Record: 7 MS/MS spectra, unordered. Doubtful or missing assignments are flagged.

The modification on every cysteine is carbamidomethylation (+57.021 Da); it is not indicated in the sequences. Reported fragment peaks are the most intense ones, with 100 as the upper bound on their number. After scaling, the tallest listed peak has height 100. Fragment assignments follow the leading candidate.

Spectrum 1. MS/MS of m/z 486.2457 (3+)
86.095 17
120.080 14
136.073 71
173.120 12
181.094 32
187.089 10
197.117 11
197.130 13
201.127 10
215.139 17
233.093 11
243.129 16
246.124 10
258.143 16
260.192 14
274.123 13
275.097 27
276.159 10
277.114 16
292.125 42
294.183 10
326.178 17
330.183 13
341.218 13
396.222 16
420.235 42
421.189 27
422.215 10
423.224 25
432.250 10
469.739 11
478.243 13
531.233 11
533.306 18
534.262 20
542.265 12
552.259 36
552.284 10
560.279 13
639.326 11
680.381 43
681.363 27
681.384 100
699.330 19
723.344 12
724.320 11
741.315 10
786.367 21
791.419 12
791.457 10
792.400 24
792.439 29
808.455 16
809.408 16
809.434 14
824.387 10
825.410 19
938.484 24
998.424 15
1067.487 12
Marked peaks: nothing assigned
Peptide matches: no peptide assigned
Observed mass: 1455.715 Da

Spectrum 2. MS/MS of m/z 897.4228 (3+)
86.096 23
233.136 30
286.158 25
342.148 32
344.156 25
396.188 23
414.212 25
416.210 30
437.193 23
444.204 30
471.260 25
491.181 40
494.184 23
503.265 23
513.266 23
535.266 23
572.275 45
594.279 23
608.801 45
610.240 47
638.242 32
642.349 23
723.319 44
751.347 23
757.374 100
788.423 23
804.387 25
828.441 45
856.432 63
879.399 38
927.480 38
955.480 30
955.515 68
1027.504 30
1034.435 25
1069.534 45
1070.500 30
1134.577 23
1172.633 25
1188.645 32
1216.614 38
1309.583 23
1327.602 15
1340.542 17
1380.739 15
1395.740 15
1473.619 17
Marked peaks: nothing assigned
Peptide matches: unidentified
Observed mass: 2689.247 Da

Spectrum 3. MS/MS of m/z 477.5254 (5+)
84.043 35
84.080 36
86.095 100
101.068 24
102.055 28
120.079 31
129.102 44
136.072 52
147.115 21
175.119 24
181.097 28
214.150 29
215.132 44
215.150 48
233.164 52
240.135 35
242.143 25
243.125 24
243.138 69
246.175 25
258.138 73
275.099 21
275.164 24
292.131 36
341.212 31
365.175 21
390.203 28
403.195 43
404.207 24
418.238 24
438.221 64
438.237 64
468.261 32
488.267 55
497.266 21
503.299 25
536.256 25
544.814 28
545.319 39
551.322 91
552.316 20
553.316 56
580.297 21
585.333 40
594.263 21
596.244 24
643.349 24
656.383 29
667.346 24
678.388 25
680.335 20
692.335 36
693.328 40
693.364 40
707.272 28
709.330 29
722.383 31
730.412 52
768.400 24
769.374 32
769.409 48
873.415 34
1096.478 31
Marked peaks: nothing assigned
Peptide matches: no peptide assigned
Observed mass: 2382.591 Da

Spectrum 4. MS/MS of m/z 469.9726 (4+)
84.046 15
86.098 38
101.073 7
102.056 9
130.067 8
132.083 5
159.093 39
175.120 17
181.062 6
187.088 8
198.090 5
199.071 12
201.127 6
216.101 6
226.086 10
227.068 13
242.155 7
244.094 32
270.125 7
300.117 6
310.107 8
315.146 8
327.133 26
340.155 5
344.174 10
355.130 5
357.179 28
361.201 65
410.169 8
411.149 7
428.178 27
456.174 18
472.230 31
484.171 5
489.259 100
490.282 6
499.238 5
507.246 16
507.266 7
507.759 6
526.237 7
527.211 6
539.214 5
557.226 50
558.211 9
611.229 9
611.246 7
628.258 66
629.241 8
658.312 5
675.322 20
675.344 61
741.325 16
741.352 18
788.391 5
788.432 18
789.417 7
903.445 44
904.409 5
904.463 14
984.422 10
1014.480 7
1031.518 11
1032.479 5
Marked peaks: nothing assigned
Peptide matches: unidentified
Observed mass: 1875.861 Da

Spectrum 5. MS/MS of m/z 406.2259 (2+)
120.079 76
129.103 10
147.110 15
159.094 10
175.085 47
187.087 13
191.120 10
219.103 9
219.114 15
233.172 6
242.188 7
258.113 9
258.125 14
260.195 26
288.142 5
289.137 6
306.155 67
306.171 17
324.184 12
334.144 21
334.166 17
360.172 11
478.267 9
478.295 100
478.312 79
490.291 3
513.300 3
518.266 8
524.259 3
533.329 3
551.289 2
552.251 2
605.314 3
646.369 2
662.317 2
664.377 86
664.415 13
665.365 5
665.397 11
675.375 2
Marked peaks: nothing assigned
Peptide matches: unknown
Observed mass: 810.437 Da

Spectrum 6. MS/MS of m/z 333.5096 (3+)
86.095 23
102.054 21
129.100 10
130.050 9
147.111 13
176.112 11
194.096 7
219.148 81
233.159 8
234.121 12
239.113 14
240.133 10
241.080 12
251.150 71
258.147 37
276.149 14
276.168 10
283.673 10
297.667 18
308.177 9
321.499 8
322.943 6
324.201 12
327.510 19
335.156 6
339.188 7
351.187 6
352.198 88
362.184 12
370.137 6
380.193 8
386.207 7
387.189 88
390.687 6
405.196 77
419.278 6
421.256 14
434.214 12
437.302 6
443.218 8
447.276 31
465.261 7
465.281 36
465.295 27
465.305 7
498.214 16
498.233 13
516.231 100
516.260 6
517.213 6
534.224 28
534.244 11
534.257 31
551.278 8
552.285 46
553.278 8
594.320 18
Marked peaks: y1 +K 147.111 | y3 +EE 405.196 | y4 +E 534.244 | y7 2+ +HTL 443.218 | b2 +LH 251.150 | b3 +T 352.198 | b4 +L 465.281 | b5 +E 594.320 | b5 2+ 297.667 | b6 2+ +E 362.184 | y1-H2O 129.100 | y2-H2O 258.147 | y3-H2O 387.189 | y3-H2O 2+ 194.096 | y4-H2O 516.231 | y4-NH3 517.213 | y7-H2O 2+ 434.214 | b4-H2O 447.276 | a3 324.201 | precursor-H2O 3+ 327.510 | HT internal 239.113 | L/I immonium 86.095 | E immonium 102.054
Peptide matches:
- LHTLEEEK (fairly confident, 90%)
Formula: C43H71N11O16
Observed mass: 997.507 Da
Stretches of unproven order: none

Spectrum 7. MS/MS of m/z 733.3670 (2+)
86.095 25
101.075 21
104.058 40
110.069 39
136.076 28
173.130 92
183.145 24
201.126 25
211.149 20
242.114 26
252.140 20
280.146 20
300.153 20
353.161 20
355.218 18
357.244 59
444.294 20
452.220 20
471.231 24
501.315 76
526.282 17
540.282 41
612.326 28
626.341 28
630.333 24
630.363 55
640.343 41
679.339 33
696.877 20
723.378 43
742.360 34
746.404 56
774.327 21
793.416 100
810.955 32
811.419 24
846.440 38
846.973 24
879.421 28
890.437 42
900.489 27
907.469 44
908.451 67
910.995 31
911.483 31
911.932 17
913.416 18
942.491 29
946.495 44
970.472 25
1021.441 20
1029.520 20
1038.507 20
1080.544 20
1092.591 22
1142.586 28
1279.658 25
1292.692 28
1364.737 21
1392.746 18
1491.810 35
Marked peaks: nothing assigned
Peptide matches: no reliable match
Observed mass: 1464.719 Da

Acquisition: The specimen is from Homo sapiens. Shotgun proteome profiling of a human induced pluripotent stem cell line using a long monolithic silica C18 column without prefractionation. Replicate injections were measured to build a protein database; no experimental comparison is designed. Digest: trypsin. The instrument used was TripleTOF 5600.